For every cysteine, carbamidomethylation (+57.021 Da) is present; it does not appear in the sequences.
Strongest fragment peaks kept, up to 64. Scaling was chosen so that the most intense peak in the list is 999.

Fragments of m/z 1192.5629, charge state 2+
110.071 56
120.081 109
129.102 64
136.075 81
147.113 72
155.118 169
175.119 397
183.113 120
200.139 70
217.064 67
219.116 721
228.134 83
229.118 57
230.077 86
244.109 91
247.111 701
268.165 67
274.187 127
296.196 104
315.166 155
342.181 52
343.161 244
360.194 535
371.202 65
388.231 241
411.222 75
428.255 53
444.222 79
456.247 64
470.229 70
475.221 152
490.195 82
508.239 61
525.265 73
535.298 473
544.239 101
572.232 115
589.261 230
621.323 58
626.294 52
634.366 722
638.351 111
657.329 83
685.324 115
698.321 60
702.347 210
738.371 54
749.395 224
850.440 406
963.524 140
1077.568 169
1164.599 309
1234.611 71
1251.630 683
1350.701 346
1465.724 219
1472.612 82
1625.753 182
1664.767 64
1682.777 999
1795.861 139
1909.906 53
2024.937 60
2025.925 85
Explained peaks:
y1 +R 175.12
y2 +V 274.19
y3 +N 388.23
y4 +F 535.30
y5 +V 634.37
y6 +D 749.40
y7 +T 850.44
y8 +I 963.52
y9 +N 1077.57
y10 +S 1164.60
y11 +S 1251.63
y12 +V 1350.70
y13 +D 1465.72
y14 +C 1625.75
y15 +G 1682.78
y16 +I 1795.86
y17 +N 1909.91
y18 +D 2024.94
b2 +M[Oxidation]V 247.11
b3 +I 360.19
b4 +D 475.22
b5 +N 589.26
b6 +I 702.35
y3-NH3 371.20
y11-NH3 1234.61
y15-H2O 1664.77
b2-CH4SO 183.11
b3-CH4SO 296.20
b3-H2O 342.18
b4-CH4SO 411.22
b5-CH4SO 525.27
b5-NH3 572.23
b6-CH4SO 638.35
b6-NH3 685.32
a2 219.12
internal NI-CO 200.14
internal NI 228.13
internal ID 229.12
internal DN 230.08
internal SNI 315.17
internal IDN 343.16
internal IDNI 456.25
imm. F 120.08
y18 isotope 2025.93
First choice: M[Oxidation]VIDNIGCDVSSNITDVFNVR
Conf.: 0.99
Close rivals: none found
Elemental formula: C99H162N28O36S2; Monoisotopic mass: 2383.1148 Da; Mass error: -1.5 ppm; From protein: tRNA (guanine(37)-N1)-methyltransferase (SFRICE_002449, A0A2H1V1S0); Taxon: Spodoptera frugiperda; Precursor neutral mass: 2383.111 Da

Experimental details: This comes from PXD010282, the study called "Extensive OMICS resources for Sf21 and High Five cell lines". Organisms in this study: Spodoptera frugiperda and Trichoplusia ni. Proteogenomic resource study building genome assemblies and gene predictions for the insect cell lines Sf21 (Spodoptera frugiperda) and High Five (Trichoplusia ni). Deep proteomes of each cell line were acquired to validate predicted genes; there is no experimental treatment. Recorded for this sample: strain: Sf21; material: cells; extract: tryptic peptides, high pH reversed-phase prefractionated; method: MaxQuant Andromeda peak list, HCD FTMS. enzyme=trypsin. These are deconvoluted peaks, so an ion of higher charge, the precursor included, can appear at its 1+ m/z.